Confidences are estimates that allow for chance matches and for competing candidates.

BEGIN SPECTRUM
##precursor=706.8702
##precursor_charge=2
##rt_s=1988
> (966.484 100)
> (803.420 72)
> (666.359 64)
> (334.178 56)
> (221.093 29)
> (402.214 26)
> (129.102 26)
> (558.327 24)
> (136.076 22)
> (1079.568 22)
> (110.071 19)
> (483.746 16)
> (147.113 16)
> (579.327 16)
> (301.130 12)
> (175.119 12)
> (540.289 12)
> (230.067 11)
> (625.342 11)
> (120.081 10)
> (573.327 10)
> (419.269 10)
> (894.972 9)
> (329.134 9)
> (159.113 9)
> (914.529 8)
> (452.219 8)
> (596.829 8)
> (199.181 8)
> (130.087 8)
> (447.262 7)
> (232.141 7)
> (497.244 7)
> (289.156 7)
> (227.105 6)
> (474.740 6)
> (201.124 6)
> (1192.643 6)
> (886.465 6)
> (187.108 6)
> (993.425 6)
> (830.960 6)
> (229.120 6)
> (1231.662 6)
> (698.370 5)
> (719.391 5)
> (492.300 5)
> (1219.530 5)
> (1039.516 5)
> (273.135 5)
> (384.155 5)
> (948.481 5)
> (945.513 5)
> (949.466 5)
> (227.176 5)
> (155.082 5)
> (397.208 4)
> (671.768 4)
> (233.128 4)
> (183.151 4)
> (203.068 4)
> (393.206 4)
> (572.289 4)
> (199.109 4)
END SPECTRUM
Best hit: YGLIYHSSFIGR (99%)
Theoretical neutral mass: 1411.7248 Da
Explained intensity: 69%
Protein match: Nucleolar protein 56 (Nop56, Q8IGT5)
Taxon: Drosophila melanogaster
Neutral mass: 1411.726 Da
Residues whose order the peaks leave open: S8-I10
Explained peaks: 966.484: y8 | 803.420: y7 | 666.359: y6 | 334.178: b3 | 221.093: b2 | 402.214: y7 2+ | 136.076: Y immonium | 1079.568: y9 | 110.071: H immonium | 483.746: y8 2+ | 579.327: y5 | 301.130: int YH | 175.119: y1 | 540.289: y9 2+ | 625.342: y11 2+ | 120.081: F immonium | 419.269: a4 | 452.219: b8-H2O 2+ | 596.829: y10 2+ | 199.181: int LI-CO | 447.262: b4 | 232.141: y2 | 474.740: y8-H2O 2+ | 1192.643: y10 | 1231.662: y11-H2O | 273.135: int YH-CO | 948.481: y8-H2O | 227.176: int LI | 393.206: y7-H2O 2+

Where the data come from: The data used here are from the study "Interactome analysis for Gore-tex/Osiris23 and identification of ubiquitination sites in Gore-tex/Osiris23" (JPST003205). The sample was taken from Drosophila melanogaster. Conditions of this sample: strain: Schneider 2 (S2) cells; material: cultured cells; medium: Sf-900II serum-free medium. The protease used was trypsin.